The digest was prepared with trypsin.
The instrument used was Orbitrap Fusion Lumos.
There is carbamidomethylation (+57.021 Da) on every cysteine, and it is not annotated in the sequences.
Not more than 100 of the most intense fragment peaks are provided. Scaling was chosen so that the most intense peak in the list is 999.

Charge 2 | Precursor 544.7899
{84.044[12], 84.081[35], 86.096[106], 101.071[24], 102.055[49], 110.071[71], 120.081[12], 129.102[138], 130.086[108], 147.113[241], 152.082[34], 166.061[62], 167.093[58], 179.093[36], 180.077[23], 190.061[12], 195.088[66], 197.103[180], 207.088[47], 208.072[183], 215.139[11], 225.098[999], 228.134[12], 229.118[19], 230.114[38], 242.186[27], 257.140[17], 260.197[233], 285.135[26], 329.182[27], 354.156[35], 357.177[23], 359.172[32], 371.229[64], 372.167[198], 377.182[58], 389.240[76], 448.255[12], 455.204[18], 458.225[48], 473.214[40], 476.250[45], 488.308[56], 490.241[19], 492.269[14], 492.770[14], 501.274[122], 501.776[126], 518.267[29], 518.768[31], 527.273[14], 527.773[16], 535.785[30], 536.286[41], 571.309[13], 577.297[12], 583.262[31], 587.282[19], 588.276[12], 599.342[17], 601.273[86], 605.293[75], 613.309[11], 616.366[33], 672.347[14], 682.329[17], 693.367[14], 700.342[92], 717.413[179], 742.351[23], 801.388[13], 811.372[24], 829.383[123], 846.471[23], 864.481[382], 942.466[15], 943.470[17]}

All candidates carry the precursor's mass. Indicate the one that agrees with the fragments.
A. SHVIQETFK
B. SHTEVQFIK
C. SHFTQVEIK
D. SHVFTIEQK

C: SHFTQVEIK.

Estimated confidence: 99%
Annotation:
mz,ion
84.044,imm E-H2O
84.081,imm K-NH3
86.096,imm L/I
101.071,imm Q
102.055,imm E
110.071,imm H
120.081,imm F
129.102,y1-H2O
130.086,y1-NH3
147.113,y1
197.103,a2
207.088,b2-H2O
225.098,b2
228.134,int QV
229.118,int VE
230.114,int TQ
242.186,y2-H2O
257.140,int HF-CO
260.197,y2
285.135,int HF
329.182,int TQV
354.156,b3-H2O
357.177,int QVE
359.172,int FTQ-H2O
371.229,y3-H2O
372.167,b3
377.182,int FTQ
389.240,y3
455.204,b4-H2O
458.225,int TQVE
473.214,b4
476.250,int FTQV
488.308,y4
492.269,y8-H2O 2+
492.770,y8-H2O 2+ iso1
501.274,y8 2+
501.776,y8 2+ iso1
535.785,precursor-H2O 2+
583.262,b5-H2O
599.342,y5-NH3
601.273,b5
616.366,y5
672.347,a6
682.329,b6-H2O
700.342,b6
717.413,y6
801.388,a7
811.372,b7-H2O
829.383,b7
846.471,y7-H2O
864.481,y7
942.466,b8
943.470,b8 iso1